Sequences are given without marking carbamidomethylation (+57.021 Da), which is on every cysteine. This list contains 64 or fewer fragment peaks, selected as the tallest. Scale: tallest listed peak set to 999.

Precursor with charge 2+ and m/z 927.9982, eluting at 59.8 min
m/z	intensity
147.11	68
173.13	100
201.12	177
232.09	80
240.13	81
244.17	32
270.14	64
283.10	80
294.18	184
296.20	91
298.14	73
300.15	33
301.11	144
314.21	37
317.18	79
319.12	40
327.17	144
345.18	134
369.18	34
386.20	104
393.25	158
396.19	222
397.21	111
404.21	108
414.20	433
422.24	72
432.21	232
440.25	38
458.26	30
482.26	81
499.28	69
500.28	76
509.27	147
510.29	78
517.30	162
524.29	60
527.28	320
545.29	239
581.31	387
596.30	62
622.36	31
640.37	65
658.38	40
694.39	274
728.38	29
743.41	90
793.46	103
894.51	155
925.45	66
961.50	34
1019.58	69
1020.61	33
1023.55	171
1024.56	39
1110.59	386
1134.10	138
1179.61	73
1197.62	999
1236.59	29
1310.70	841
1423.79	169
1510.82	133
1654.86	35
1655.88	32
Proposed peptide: ISGSSILSSETVLGMVFK (near certain)
PTMs: none
Chemical formula: C82H139N19O27S
Monoisotopic mass: 1853.9809 Da
Explained intensity: 76%
Bond coverage: 15 of 17
Source protein: T-complex protein 1 subunit theta (NEZAVI_LOCUS10842, A0A9P0MSR5)
Position in protein: 207-224
Neutral mass: 1853.982 Da
Order not shown by the fragments: I1-S2, G3-S4
Peaks accounted for:
y(1): 147.11
a(2): 173.13
b(2): 201.12
int. SGS: 232.09
b(3)-H2O: 240.13
y(2): 294.18
int. SIL-H2O: 296.20
int. SIL: 314.21
a(4): 317.18
int. SGSS: 319.12
b(4)-H2O: 327.17
b(4): 345.18
y(3): 393.25
a(5): 404.21
b(5)-H2O: 414.20
b(5): 432.21
a(6): 517.30
y(4): 524.29
b(6)-H2O: 527.28
b(6): 545.29
y(5): 581.31
b(7)-H2O: 640.37
b(7): 658.38
y(6): 694.39
y(7): 793.46
y(8): 894.51
y(9): 1023.55
y(10): 1110.59
y(11)-H2O: 1179.61
y(11): 1197.62
y(12): 1310.70
y(13): 1423.79
y(14): 1510.82
y(16): 1654.86

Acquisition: Organism(s): Nezara viridula. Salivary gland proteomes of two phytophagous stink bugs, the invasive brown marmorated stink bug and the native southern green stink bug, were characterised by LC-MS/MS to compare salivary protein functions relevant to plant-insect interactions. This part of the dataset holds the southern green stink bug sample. The sample: material: salivary glands; sex and stage: mature female; extract: soluble protein extract, trypsin digest. Protease: trypsin. The instrument was Q Exactive Plus.